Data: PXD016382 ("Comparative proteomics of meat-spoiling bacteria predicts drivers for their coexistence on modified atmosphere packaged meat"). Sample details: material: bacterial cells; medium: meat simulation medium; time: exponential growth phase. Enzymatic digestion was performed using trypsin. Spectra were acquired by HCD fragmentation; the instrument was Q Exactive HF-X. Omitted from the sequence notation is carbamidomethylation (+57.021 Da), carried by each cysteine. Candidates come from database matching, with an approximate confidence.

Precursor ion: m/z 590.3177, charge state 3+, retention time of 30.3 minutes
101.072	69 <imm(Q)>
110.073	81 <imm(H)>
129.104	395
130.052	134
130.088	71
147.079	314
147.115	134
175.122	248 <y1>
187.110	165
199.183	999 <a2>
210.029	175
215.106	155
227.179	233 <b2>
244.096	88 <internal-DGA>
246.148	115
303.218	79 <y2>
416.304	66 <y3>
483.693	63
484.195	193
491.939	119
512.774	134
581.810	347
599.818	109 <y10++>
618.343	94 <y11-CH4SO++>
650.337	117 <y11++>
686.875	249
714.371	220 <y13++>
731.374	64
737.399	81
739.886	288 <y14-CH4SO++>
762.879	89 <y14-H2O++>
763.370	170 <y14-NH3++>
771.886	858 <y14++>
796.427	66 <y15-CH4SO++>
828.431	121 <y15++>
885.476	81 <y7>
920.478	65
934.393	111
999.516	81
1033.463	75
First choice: IIDGATAQNAM(ox)NHIKR
Certainty: 99%
Alternative assignments: nothing close
Elemental formula: C73H125N25O24S | Error: +14.8 ppm | Matched intensity: 56% | Observed mass: 1767.931 Da